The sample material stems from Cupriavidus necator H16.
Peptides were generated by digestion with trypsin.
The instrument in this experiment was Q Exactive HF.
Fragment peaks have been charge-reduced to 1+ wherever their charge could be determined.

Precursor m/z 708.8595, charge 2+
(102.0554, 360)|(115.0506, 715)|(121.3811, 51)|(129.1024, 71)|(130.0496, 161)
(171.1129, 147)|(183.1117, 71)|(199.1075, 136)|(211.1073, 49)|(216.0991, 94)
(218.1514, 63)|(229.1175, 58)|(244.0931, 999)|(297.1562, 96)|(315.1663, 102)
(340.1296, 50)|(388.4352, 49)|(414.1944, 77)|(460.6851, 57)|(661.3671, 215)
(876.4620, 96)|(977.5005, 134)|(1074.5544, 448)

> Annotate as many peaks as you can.
218.1514 y2 +AK
661.3671 y6
876.4620 y9 +GGT
977.5005 y10 +T
1074.5544 y11 +P
115.0506 b2 +GG
244.0931 b3 +E
129.1024 y1-H2O
216.0991 a3
171.1129 int(PT-CO)
199.1075 int(PT)
211.1073 int(EV-H2O)
229.1175 int(EV)
297.1562 int(PAQ)
102.0554 imm E

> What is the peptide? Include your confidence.
GGEVPTGGTPAQFAK - 0.99

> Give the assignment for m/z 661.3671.
The ion y6 gives the peak at m/z 661.3671; it corresponds to the last 6 residues (PAQFAK), charge 1+.